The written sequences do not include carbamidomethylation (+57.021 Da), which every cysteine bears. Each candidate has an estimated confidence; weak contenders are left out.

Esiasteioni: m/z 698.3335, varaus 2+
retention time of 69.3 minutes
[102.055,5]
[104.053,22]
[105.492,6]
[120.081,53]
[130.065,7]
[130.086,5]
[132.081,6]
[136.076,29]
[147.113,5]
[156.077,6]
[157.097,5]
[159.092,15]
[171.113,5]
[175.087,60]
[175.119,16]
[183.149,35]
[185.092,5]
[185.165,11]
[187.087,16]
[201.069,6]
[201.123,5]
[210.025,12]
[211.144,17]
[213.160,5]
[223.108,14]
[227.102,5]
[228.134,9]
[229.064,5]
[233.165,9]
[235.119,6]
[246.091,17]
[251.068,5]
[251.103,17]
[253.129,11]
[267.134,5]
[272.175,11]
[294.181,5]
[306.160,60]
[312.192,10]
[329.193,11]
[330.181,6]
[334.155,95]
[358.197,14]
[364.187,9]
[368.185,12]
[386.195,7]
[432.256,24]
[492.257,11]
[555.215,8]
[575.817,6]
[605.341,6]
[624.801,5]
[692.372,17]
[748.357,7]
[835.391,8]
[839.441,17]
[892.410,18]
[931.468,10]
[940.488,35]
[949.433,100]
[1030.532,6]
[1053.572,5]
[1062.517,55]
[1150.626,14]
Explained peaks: y1 at 175.119, y4 at 432.256, y7 at 748.357, y8 at 835.391, y9 at 892.410, y10 at 949.433, y11 at 1062.517, y12(2+) at 624.801, b2 at 334.155, a2 at 306.160, internal LG at 171.113, internal TV at 201.123, internal LGG at 228.134, F immonium at 120.081, W immonium at 159.092
Candidate: FWLGGSSNDGTVR
Reliability: secure
Calculated monoisotopic mass: 1394.6579 Da
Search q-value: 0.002
Species: Porites lobata
Measured neutral mass: 1394.652 Da
Order not shown by the fragments: S7-D9, G10-V12

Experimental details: The biological material was derived from Porites lobata. Coral host S9 fraction in 6 M urea, centrifuged to remove zooxanthellae; reduced, alkylated, trypsin-digested; nanoLC C18 (5-35% acetonitrile, 90 min) on Q Exactive, top-20 DDA, triplicate injections, QC every 5th injection. The sample: material: coral fragment; extract: host S9 post-mitochondrial protein fraction, tryptic digest. The peptides come from proteins digested with trypsin. For these measurements the instrument was Q Exactive and fragmentation was done by HCD.